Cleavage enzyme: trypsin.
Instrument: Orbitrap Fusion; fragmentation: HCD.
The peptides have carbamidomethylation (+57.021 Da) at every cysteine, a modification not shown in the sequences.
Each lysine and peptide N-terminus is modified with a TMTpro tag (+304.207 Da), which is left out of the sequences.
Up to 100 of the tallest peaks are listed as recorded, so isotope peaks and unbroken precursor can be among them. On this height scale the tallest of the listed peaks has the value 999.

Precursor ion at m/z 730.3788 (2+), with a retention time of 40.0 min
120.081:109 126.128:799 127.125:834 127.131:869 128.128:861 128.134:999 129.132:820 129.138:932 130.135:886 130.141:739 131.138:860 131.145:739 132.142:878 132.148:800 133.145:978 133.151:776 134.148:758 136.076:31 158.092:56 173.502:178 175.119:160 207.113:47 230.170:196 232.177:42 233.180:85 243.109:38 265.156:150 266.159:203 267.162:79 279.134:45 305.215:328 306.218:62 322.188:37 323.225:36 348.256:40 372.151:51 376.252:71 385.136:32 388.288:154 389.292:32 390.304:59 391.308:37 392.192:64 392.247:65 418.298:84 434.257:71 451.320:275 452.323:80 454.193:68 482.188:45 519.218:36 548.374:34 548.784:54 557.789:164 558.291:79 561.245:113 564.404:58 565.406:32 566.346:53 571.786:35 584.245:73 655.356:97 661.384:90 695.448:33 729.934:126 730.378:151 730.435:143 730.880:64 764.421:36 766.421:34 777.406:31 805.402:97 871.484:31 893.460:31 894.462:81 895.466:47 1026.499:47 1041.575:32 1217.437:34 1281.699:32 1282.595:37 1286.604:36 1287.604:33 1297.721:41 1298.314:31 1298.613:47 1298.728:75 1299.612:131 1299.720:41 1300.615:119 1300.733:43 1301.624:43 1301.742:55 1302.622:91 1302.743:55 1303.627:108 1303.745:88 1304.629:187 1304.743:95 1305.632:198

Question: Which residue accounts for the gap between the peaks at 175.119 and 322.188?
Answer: The difference is 147.069, which corresponds to phenylalanine (F), residue mass 147.068.

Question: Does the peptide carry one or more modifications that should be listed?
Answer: No, none.

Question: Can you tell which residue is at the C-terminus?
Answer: Arginine, R.

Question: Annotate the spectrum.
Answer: 175.119 y(1); 322.188 y(2); 655.356 y(5); 1026.499 y(8); 434.257 b(1); 805.402 b(4); 158.092 y(1)-NH3; 392.192 y(3)-NH3; 777.406 a(4); 730.378 precursor^2; 120.081 Imm-F; 305.215 whole tag; 126.128 reporter ion; 127.125 reporter ion; 127.131 reporter ion; 128.128 reporter ion; 128.134 reporter ion; 129.132 reporter ion; 129.138 reporter ion; 130.135 reporter ion; 130.141 reporter ion; 131.138 reporter ion; 131.145 reporter ion; 132.142 reporter ion; 132.148 reporter ion; 133.145 reporter ion; 133.151 reporter ion; 134.148 reporter ion; 306.218 whole tag M+1; 730.880 precursor^2 M+1

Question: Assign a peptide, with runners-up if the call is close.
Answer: {"ENQEFVSFR": "secure"}

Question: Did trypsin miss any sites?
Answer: No.

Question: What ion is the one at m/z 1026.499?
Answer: m/z 1026.499 corresponds to y(8), i.e. the last 8 residues (NQEFVSFR), charge 1+.

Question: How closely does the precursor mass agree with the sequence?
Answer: The computed m/z is 730.3787; the error is therefore +0.2 ppm.

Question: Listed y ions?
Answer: y1, y2, y5 and y8.